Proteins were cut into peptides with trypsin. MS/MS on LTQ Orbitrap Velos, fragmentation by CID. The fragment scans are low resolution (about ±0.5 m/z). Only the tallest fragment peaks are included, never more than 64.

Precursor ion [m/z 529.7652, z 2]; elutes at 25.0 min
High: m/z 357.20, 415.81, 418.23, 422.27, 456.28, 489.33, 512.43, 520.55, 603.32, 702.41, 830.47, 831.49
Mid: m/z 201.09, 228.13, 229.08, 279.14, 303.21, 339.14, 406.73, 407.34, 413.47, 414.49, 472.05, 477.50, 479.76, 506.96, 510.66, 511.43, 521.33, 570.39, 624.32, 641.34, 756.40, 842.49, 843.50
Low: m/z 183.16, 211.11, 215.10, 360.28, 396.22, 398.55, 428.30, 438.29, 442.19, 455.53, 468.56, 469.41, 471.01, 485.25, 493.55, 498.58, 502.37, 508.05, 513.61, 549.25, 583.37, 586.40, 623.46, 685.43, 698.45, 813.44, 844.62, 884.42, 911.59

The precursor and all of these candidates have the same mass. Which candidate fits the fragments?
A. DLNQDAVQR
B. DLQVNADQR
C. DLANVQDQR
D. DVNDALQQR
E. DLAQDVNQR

B
Ion matches (b and y): 9 for A, 15 for B, 11 for C, 7 for D and 8 for E.

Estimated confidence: very strong
What each peak is:
303.21 → y2
418.23 → y3
489.33 → y4
603.32 → y5
702.41 → y6
830.47 → y7
415.81 → y7 2+
357.20 → b3
456.28 → b4
570.39 → b5
641.34 → b6
756.40 → b7
884.42 → b8
685.43 → y6-NH3
813.44 → y7-NH3
406.73 → y7-H2O 2+
211.11 → b2-H2O
339.14 → b3-H2O
438.29 → b4-H2O
624.32 → b6-NH3
201.09 → a2
428.30 → a4
520.55 → parent-H2O 2+
831.49 → y7 isotope